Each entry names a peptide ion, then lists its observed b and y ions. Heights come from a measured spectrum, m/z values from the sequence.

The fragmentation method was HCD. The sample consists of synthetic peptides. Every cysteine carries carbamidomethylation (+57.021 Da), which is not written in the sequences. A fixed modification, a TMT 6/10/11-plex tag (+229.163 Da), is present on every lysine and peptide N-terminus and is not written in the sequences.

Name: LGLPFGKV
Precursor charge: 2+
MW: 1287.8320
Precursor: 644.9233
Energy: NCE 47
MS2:
mz 343.254 intensity 0.36 b1
mz 400.276 intensity 1.00 b2
mz 475.344 intensity 0.07 y2
mz 513.360 intensity 0.33 b3
mz 532.366 intensity 0.22 y3
mz 610.413 intensity 0.02 b4
mz 679.434 intensity 0.10 y4
mz 757.481 intensity 0.03 b5
mz 776.487 intensity 0.34 y5
mz 814.502 intensity 0.02 b6
mz 889.571 intensity 0.02 y6
mz 946.592 intensity 0.04 y7
//

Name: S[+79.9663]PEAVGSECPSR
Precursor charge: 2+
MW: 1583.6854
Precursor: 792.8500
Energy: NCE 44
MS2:
mz 175.119 intensity 0.94 y1
mz 262.151 intensity 0.07 y2
mz 359.204 intensity 0.59 y3
mz 397.169 intensity 0.65 b1
mz 519.234 intensity 1.00 y4
mz 623.264 intensity 0.16 b3
mz 648.277 intensity 0.14 y5
mz 694.301 intensity 0.16 b4
mz 735.309 intensity 0.16 y6
mz 792.331 intensity 0.51 y7
mz 850.391 intensity 0.04 b6
mz 891.399 intensity 0.27 y8
mz 962.436 intensity 0.62 y9
mz 1091.479 intensity 0.13 y10
mz 1188.531 intensity 0.68 y11
//

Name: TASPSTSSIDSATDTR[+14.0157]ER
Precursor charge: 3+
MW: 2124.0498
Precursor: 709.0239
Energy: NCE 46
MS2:
mz 175.119 intensity 0.34 y1
mz 237.643 intensity 0.02 y3^2
mz 288.167 intensity 0.47 y4^2
mz 304.162 intensity 0.12 y2
mz 331.218 intensity 0.26 b1
mz 345.680 intensity 0.02 y5^2
mz 402.255 intensity 0.39 b2
mz 431.723 intensity 0.02 y7^2
mz 475.239 intensity 0.18 y8^2
mz 489.287 intensity 1.00 b3
mz 532.752 intensity 0.02 y9^2
mz 575.326 intensity 0.10 y4
mz 589.294 intensity 0.02 y10^2
mz 673.372 intensity 0.20 b5
mz 774.419 intensity 0.10 b6
mz 818.892 intensity 0.02 y15^2
mz 861.452 intensity 0.07 b7
mz 862.438 intensity 0.03 y7
mz 948.484 intensity 0.05 b8
mz 949.470 intensity 0.05 y8
//

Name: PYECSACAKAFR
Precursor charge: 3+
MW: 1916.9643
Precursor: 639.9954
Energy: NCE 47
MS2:
mz 175.119 intensity 1.00 y1
mz 322.187 intensity 0.18 y2
mz 327.223 intensity 0.06 b1
mz 375.745 intensity 0.03 y4^2
mz 393.224 intensity 0.22 y3
mz 411.263 intensity 0.06 y5^2
mz 490.286 intensity 0.69 b2
mz 491.279 intensity 0.16 y6^2
mz 526.797 intensity 0.02 y7^2
mz 570.313 intensity 0.05 y8^2
mz 619.329 intensity 0.51 b3
mz 650.329 intensity 0.07 y9^2
mz 714.850 intensity 0.03 y10^2
mz 750.482 intensity 0.05 y4
mz 763.381 intensity 0.05 b9^2
mz 779.360 intensity 0.21 b4
mz 821.519 intensity 0.07 y5
mz 866.392 intensity 0.16 b5
mz 937.429 intensity 0.12 b6
mz 981.550 intensity 0.07 y6
mz 1052.587 intensity 0.05 y7
mz 1097.459 intensity 0.06 b7
mz 1139.619 intensity 0.08 y8
mz 1168.496 intensity 0.03 b8
mz 1299.650 intensity 0.11 y9
mz 1428.693 intensity 0.06 y10
mz 1591.756 intensity 0.07 y11
//

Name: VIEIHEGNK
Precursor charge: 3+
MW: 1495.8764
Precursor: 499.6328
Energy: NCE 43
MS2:
mz 329.239 intensity 0.27 b1
mz 376.276 intensity 0.11 y1
mz 407.224 intensity 0.06 y5^2
mz 411.258 intensity 0.04 b5^2
mz 442.323 intensity 0.27 b2
mz 475.779 intensity 0.01 b6^2
mz 490.319 intensity 0.07 y2
mz 547.340 intensity 0.34 y3
mz 571.365 intensity 1.00 b3
mz 676.383 intensity 0.24 y4
mz 684.449 intensity 0.27 b4
mz 813.442 intensity 0.03 y5
//

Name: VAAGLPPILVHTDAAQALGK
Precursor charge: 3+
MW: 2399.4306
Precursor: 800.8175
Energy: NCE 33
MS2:
mz 329.239 intensity 0.12 b1
mz 376.276 intensity 0.32 y1
mz 400.276 intensity 0.05 b2
mz 433.297 intensity 0.38 y2
mz 471.313 intensity 0.05 b3
mz 528.334 intensity 0.18 b4
mz 546.381 intensity 0.22 y3
mz 617.418 intensity 0.30 y4
mz 620.846 intensity 0.25 y10^2
mz 641.418 intensity 1.00 b5
mz 649.413 intensity 0.15 b11^2
mz 699.937 intensity 0.10 b12^2
mz 745.477 intensity 0.20 y5
mz 757.451 intensity 0.27 b13^2
mz 792.969 intensity 0.25 b14^2
mz 816.514 intensity 0.18 y6
mz 828.488 intensity 0.30 b15^2
mz 880.517 intensity 0.27 y15^2
mz 887.551 intensity 0.18 y7
mz 892.517 intensity 0.12 b16^2
mz 928.036 intensity 0.10 b17^2
mz 948.608 intensity 0.12 b8
mz 984.578 intensity 0.05 b18^2
mz 1002.578 intensity 0.27 y8
mz 1061.692 intensity 0.20 b9
mz 1103.626 intensity 0.38 y9
mz 1160.760 intensity 0.22 b10
mz 1240.685 intensity 0.20 y10
mz 1339.753 intensity 0.08 y11
//

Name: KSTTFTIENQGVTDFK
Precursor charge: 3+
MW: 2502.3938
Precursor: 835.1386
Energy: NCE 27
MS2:
mz 376.276 intensity 0.26 y1
mz 438.781 intensity 0.05 b4^2
mz 512.316 intensity 0.21 b5^2
mz 523.344 intensity 0.63 y2
mz 562.839 intensity 0.79 b6^2
mz 569.309 intensity 0.05 y8^2
mz 619.381 intensity 0.63 b7^2
mz 638.371 intensity 0.37 y3
mz 683.903 intensity 0.95 b8^2
mz 739.419 intensity 1.00 y4
mz 740.924 intensity 0.58 b9^2
mz 804.953 intensity 0.84 b10^2
mz 833.464 intensity 0.68 b11^2
mz 838.487 intensity 0.21 y5
mz 882.998 intensity 0.42 b12^2
mz 895.509 intensity 0.63 y6
mz 933.522 intensity 0.05 b13^2
mz 991.036 intensity 0.11 b14^2
mz 1124.672 intensity 0.05 b6
mz 1137.610 intensity 0.11 y8
mz 1266.653 intensity 0.05 y9
//

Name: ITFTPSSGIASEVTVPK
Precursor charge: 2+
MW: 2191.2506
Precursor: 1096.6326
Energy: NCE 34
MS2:
mz 343.254 intensity 0.16 b1
mz 376.276 intensity 0.04 y1
mz 444.302 intensity 0.11 b2
mz 473.328 intensity 1.00 y2
mz 572.397 intensity 0.09 y3
mz 591.370 intensity 0.15 b3
mz 673.445 intensity 0.08 y4
mz 692.418 intensity 0.36 b4
mz 750.927 intensity 0.03 y13^2
mz 772.513 intensity 0.05 y5
mz 876.503 intensity 0.03 b6
mz 963.535 intensity 0.04 b7
mz 988.588 intensity 0.03 y7
mz 1020.556 intensity 0.05 b8
mz 1059.625 intensity 0.04 y8
mz 1133.640 intensity 0.08 b9
mz 1204.677 intensity 0.07 b10
mz 1291.710 intensity 0.02 b11
mz 1420.752 intensity 0.05 b12
mz 1500.847 intensity 0.11 y13
mz 1519.821 intensity 0.04 b13
mz 1620.868 intensity 0.07 b14
mz 1719.937 intensity 0.06 b15
//

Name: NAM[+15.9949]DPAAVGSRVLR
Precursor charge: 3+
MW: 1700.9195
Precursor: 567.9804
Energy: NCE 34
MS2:
mz 175.119 intensity 0.10 y1
mz 344.213 intensity 0.05 b1
mz 415.250 intensity 0.02 b2
mz 513.314 intensity 1.00 y10^2
mz 570.828 intensity 0.02 y11^2
mz 677.313 intensity 0.13 b4
mz 764.411 intensity 0.02 b13^2
//